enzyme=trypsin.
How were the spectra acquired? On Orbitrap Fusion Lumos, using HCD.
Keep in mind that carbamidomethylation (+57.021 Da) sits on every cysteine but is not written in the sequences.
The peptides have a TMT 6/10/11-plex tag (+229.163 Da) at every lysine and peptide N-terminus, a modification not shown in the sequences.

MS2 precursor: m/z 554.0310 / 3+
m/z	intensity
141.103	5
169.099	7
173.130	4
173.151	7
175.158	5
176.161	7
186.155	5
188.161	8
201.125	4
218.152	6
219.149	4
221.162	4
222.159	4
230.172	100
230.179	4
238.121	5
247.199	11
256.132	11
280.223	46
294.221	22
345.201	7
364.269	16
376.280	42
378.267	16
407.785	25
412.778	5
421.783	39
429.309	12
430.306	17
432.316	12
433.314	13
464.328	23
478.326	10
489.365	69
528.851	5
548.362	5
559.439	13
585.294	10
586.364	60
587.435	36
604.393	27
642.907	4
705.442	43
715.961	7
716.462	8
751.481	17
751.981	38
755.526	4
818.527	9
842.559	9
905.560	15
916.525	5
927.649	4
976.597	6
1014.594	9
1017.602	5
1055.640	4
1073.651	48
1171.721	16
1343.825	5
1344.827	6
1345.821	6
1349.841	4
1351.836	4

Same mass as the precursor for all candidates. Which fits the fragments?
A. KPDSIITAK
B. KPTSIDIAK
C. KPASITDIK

Answer: C (KPASITDIK). Matched b and y fragment ions: 7 for A, 6 for B and 19 for C.

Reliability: very high
Fragment annotation: 230.172: cleaved tag, 489.365: y_2, 586.364: b_7++, 1073.651: y_8, 705.442: y_4, 376.280: y_1, 421.783: b_4++, 587.435: b_1, 604.393: y_3, 294.221: b_1++, 1171.721: b_7, 378.267: b_3++, 905.560: y_6, 559.439: a_1, 256.132: int. PAS, 585.294: int. PASITD, 478.326: b_5++, 818.527: y_5, 842.559: b_4, 169.099: int. PA, 976.597: y_7, 528.851: b_6++, 238.121: int. PAS-H2O, 412.778: b_4-H2O++, 141.103: int. PA-CO, 201.125: int. SI, 173.130: int. SI-CO, 1055.640: y_8-H2O, 755.526: b_3, 642.907: b_8++